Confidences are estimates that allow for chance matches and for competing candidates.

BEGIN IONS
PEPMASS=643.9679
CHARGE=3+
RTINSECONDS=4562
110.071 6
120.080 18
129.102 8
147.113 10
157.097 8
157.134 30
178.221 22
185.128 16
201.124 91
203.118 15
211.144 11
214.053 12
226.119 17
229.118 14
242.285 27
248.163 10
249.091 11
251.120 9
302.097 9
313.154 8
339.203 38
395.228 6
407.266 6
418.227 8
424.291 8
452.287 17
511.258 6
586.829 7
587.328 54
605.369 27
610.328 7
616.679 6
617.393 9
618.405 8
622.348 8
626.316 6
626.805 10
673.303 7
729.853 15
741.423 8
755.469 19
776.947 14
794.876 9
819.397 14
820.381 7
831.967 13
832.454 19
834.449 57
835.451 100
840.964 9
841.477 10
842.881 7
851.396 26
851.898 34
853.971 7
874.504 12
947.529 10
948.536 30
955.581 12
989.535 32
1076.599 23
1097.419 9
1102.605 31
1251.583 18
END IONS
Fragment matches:
ion	m/z
y1	147.11
y2	248.16
y3	395.23
y5	605.37
y7	834.45
y11 2+	673.30
y12 2+	729.85
y14 2+	851.40
b2	229.12
y1-H2O	129.10
y14-CH4SO 2+	819.40
y14-NH3 2+	842.88
a2	201.12
imm. F	120.08
y14 2+ iso1	851.90
First choice: DINEIDINM(+15.99)NDPLFTK, carrying a sodium ion in place of a proton (+21.982 Da) at an undetermined site
Conf.: 0.90
Protein's organism: Mus musculus

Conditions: Sample source (organism): Mus musculus. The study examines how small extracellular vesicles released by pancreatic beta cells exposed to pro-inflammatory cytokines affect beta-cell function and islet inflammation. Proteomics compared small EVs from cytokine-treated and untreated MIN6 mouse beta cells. Conditions of this sample: strain: MIN6; material: small extracellular vesicles from beta cells. Enzyme used for proteolysis: trypsin. Note that the data were acquired on Orbitrap Fusion Lumos with HCD fragmentation.